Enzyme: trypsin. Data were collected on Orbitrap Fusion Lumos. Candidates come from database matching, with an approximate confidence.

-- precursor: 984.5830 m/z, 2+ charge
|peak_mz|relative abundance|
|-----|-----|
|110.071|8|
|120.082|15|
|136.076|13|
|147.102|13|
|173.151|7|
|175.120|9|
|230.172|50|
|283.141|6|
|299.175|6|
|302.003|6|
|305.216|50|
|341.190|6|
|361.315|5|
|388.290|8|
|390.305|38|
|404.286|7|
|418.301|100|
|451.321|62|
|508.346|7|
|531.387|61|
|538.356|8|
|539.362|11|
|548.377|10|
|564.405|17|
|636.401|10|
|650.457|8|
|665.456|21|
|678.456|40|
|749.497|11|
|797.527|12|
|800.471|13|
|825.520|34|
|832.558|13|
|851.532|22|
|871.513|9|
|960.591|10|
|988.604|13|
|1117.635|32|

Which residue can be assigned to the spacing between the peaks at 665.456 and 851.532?
That is a gap of 186.076, so it matches tryptophan (W) (residue mass 186.079).

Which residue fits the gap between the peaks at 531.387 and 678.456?
The match is phenylalanine (F): gap 147.069, residue mass 147.068.

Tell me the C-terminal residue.
K = lysine.

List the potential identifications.
(tmtpro)-LIFFYEWTIK(tmtpro) - near certain, 99%

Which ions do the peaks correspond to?
120.082 (imm. F); 136.076 (imm. Y); 305.216 (cleaved tag); 390.305 (a1); 418.301 (b1); 451.321 (y1); 531.387 (b2); 564.405 (y2); 650.457 (a3); 665.456 (y3); 678.456 (b3); 797.527 (a4); 825.520 (b4); 851.532 (y4); 1117.635 (b6)

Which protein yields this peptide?
Activator of 90 kDa heat shock protein ATPase homolog 1 (Ahsa1, Q8BK64), residues 77 to 86.